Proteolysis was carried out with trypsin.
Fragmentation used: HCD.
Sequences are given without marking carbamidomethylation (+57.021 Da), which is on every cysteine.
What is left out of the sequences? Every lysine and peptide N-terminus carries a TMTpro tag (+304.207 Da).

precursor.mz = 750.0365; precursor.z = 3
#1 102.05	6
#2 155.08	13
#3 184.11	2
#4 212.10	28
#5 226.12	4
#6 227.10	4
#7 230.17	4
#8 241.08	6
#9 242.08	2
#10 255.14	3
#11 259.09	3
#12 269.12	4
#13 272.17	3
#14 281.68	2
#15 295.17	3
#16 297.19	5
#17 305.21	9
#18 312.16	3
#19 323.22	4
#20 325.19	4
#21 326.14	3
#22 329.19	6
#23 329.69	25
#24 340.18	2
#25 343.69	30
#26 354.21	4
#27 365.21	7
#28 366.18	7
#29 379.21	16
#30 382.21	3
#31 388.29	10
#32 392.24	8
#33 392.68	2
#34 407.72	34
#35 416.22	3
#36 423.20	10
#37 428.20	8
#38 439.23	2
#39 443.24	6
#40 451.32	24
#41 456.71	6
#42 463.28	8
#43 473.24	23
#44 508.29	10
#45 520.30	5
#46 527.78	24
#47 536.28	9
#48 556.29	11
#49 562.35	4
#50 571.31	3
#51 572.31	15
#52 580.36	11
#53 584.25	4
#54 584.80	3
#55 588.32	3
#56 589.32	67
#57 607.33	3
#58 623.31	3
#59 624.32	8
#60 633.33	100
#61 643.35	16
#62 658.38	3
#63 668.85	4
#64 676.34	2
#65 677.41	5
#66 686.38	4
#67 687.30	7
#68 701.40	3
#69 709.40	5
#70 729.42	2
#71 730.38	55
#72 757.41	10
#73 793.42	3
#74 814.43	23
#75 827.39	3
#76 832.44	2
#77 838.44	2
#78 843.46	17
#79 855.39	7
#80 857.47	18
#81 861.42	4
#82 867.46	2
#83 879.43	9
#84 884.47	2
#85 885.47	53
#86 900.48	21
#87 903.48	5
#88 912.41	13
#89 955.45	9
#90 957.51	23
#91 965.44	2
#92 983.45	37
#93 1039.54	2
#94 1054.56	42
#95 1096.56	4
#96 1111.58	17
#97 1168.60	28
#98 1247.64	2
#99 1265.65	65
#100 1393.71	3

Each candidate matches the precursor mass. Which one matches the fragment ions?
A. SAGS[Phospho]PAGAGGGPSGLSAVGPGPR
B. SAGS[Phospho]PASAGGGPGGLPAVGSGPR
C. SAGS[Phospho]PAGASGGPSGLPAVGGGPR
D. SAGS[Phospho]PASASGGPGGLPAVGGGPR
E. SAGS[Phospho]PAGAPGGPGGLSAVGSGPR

Candidate E, SAGS[Phospho]PAGAPGGPGGLSAVGSGPR. Counting the matched b and y ions gives 13 for A, 12 for B, 14 for C, 9 for D and 27 for E.

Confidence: very strong
Fragment matches:
  155.08 internal-PG
  212.10 internal-PGG
  226.12 internal-PAG
  255.14 y2-NH3
  269.12 internal-GGPG
  272.17 y2
  305.21 cleaved tag
  312.16 y3-NH3
  325.19 internal-PGGL
  329.19 y3
  366.18 internal-PGGPG
  392.24 b1
  416.22 y4
  423.20 internal-PGGPGG
  463.28 b2
  473.24 y5
  520.30 b3
  527.78 y12++
  556.29 y13++
  572.31 y6
  584.80 y14++
  589.32 b4-H3PO4
  624.32 y15-H2O++
  633.33 y15++
  643.35 y7
  668.85 y16++
  686.38 b5-H3PO4
  687.30 b4
  730.38 y8
  757.41 b6-H3PO4
  814.43 b7-H3PO4
  827.39 a6
  843.46 y9
  855.39 b6
  885.47 b8-H3PO4
  900.48 y10
  912.41 b7
  955.45 a8
  957.51 y11
  965.44 b8-H2O
  983.45 b8
  1039.54 b10-H3PO4
  1054.56 y12
  1096.56 b11-H3PO4
  1111.58 y13
  1168.60 y14
  1247.64 y15-H2O
  1265.65 y15
  1393.71 y17